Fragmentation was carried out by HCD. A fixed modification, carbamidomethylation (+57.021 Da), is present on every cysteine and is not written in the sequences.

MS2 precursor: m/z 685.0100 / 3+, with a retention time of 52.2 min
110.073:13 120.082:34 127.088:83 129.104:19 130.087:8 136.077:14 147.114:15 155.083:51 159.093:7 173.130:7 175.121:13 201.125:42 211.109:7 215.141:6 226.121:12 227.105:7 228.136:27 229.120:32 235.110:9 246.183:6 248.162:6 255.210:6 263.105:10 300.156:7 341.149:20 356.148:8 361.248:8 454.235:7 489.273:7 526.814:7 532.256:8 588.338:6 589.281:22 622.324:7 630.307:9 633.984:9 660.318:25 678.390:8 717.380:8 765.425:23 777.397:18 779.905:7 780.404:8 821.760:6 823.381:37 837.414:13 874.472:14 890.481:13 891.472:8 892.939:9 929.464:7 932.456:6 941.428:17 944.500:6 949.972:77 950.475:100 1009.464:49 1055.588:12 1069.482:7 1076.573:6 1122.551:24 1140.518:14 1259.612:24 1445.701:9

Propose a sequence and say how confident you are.
GPPQDLSVHLWYAGPMER (high, 99%)

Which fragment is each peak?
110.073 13 H immonium
120.082 34 ?
127.088 83 a2
129.104 19 ?
130.087 8 ?
136.077 14 Y immonium
147.114 15 ?
155.083 51 b2
159.093 7 W immonium
173.130 7 LS-CO internal
175.121 13 y1
201.125 42 LS internal
211.109 7 ?
215.141 6 ?
226.121 12 PQ internal
227.105 7 ?
228.136 27 ?
229.120 32 DL internal
235.110 9 YA internal
246.183 6 ?
248.162 6 ?
255.210 6 ?
263.105 10 ?
300.156 7 ?
341.149 20 PQD internal
356.148 8 ?
361.248 8 ?
454.235 7 PQDL internal
489.273 7 ?
526.814 7 ?
532.256 8 y4
588.338 6 ?
589.281 22 y5
622.324 7 ?
630.307 9 y10²⁺
633.984 9 ?
660.318 25 y6
678.390 8 ?
717.380 8 ?
765.425 23 ?
777.397 18 ?
779.905 7 y13²⁺
780.404 8 y13²⁺ isotope
821.760 6 ?
823.381 37 y7
837.414 13 y14²⁺
874.472 14 ?
890.481 13 ?
891.472 8 ?
892.939 9 y15-NH3²⁺
929.464 7 ?
932.456 6 ?
941.428 17 ?
944.500 6 ?
949.972 77 y16²⁺
950.475 100 y16²⁺ isotope
1009.464 49 y8
1055.588 12 ?
1069.482 7 ?
1076.573 6 ?
1122.551 24 y9
1140.518 14 ?
1259.612 24 y10
1445.701 9 y12

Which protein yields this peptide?
Proto-oncogene vav (VAV1, P15498), residues 661 to 678.

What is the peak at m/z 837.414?
mz=837.414; ion=y14²⁺; description=the last 14 residues (DLSVHLWYAGPMER), charge 2+

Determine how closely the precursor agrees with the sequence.
The error is +9.5 ppm relative to the theoretical m/z of 685.0035.